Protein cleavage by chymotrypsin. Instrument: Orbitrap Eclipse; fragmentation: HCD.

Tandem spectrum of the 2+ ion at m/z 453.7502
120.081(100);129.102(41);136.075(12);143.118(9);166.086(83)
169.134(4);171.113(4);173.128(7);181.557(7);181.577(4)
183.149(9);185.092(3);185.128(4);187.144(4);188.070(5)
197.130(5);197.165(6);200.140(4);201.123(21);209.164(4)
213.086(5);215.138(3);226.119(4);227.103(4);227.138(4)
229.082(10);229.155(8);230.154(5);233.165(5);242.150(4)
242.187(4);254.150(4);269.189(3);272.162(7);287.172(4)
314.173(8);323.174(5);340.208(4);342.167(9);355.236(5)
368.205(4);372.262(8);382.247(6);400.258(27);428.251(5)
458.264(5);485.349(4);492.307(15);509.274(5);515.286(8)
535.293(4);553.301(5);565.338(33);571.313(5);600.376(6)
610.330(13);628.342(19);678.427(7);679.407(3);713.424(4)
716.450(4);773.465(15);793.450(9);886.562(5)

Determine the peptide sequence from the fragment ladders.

Precursor (2+) at m/z 453.7502: neutral mass 905.486 Da.

y ladder as read from the C-terminus, with water plus a proton (19.018) as the base:
y1 166.086: +147.068 = F
y 565.338: +399.252 = residues not identified by this step
y 678.427: +113.089 = L/I
y 793.450: +115.023 = D
Last y ion to whole peptide (MH+): 113.04 = A with the terminal +42.01

b series from the N-terminal end, starting value H+ (1.007):
b2 229.082: +228.075 = a gap that could be M + P, or N + N
b3 342.167: +113.085 = L/I
b5 571.313: +229.146 = a gap that could be K + T
b6 628.342: +57.029 = G
The whole peptide (MH+ - H2O) lies 260.14 above the last b ion, matching a gap that could be F + L/I

Given the precursor mass, the b ion at 628.342 and the y ion at 166.086 break bonds that are 113.07 apart: L/I

Putting the steps together: [+42.0106]-ADL{229.146}GLF. This is not a full sequence. Leu and Ile weigh the same, so both are written L.

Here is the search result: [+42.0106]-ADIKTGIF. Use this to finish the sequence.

The gap of 229.146 is KT, calculated 229.143.
Peptide mass: 905.486 Da (calculated).

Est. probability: 99%
Fragment assignments:
- y1, 166.086
- y5, 565.338
- y6, 678.427
- y7, 793.450
- b2, 229.082
- b3, 342.167
- b5, 571.313
- b6, 628.342
- b5-H2O, 553.301
- b6-H2O, 610.330
- a3, 314.173
- internal GI-CO, 143.118
- internal GI, 171.113
- internal KT, 230.154
- internal IK, 242.187
- internal TGI-H2O, 254.150
- internal TGI, 272.162
- internal KTG, 287.172
- internal IKTG, 400.258
- internal DIKT, 458.264
- Imm-F, 120.081